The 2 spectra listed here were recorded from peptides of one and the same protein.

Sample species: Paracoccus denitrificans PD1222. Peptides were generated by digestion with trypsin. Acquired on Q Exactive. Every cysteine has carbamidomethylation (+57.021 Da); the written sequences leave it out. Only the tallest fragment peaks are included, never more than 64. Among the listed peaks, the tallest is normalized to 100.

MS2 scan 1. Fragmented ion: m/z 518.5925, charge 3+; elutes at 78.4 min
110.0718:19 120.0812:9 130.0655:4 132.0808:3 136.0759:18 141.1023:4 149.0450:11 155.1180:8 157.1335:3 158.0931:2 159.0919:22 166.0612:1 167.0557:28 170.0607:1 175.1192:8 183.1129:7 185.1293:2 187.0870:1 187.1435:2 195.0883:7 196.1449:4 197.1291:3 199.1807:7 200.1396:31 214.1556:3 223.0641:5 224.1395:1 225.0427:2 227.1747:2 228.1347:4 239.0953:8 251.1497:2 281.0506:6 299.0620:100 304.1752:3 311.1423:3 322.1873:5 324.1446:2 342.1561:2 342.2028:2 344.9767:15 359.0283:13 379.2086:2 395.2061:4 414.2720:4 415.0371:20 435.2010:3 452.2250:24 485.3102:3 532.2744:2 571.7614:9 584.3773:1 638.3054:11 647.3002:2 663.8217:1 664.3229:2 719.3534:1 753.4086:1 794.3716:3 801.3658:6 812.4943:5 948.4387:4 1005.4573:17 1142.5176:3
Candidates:
#1 NIAIHGFYWGGYR [near certain]
Assigned peaks:
m/z 175.1192: y1
m/z 395.2061: y3
m/z 452.2250: y4
m/z 638.3054: y5
m/z 801.3658: y6
m/z 948.4387: y7
m/z 1005.4573: y8
m/z 1142.5176: y9
m/z 571.7614: y9(2+)
m/z 663.8217: y11(2+)
m/z 228.1347: b2
m/z 753.4086: b7
m/z 158.0931: y1-NH3
m/z 435.2010: y4-NH3
m/z 311.1423: y5-NH3(2+)
m/z 200.1396: a2
m/z 322.1873: int(AIH)
m/z 342.1561: int(HGF)
m/z 379.2086: int(AIHG)
m/z 110.0718: immonium H
m/z 120.0812: immonium F
m/z 136.0759: immonium Y
m/z 159.0919: immonium W

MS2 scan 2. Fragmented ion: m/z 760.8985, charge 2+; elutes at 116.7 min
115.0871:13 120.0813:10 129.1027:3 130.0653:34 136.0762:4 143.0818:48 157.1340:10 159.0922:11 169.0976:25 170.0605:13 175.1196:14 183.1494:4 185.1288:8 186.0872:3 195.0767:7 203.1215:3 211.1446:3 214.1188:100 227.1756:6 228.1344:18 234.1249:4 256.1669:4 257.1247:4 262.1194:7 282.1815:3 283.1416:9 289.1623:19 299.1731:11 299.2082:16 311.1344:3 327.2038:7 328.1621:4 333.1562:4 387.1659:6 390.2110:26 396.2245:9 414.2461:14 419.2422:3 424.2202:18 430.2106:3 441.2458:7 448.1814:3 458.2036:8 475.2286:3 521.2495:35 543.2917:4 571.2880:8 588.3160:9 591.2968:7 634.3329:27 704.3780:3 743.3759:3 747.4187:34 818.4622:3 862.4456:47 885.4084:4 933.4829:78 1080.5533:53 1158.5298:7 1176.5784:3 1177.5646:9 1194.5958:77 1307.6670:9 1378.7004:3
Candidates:
#1 AAALNFADLLMTGGR [near certain]
Assigned peaks:
m/z 175.1196: y1
m/z 289.1623: y3
m/z 390.2110: y4
m/z 521.2495: y5
m/z 634.3329: y6
m/z 747.4187: y7
m/z 862.4456: y8
m/z 933.4829: y9
m/z 1080.5533: y10
m/z 1194.5958: y11
m/z 1307.6670: y12
m/z 143.0818: b2
m/z 214.1188: b3
m/z 327.2038: b4
m/z 441.2458: b5
m/z 588.3160: b6
m/z 1176.5784: y11-H2O
m/z 1177.5646: y11-NH3
m/z 424.2202: b5-NH3
m/z 571.2880: b6-NH3
m/z 115.0871: a2
m/z 299.2082: a4
m/z 157.1340: int(AL-CO)
m/z 185.1288: int(AL)
m/z 227.1756: int(LL)
m/z 228.1344: int(LN)
m/z 234.1249: int(NF-CO)
m/z 256.1669: int(AAL)
m/z 262.1194: int(NF)
m/z 299.1731: int(ALN)
m/z 333.1562: int(NFA)
m/z 448.1814: int(NFAD)
m/z 120.0813: immonium F

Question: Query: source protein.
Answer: Alcohol dehydrogenase, zinc-binding domain protein (Pden_1389, A1B1U6).

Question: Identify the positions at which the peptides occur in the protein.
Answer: AAALNFADLLMTGGR (38-52), NIAIHGFYWGGYR (254-266).

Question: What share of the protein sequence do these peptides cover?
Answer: Coverage by residue: 28 of 322 (9%).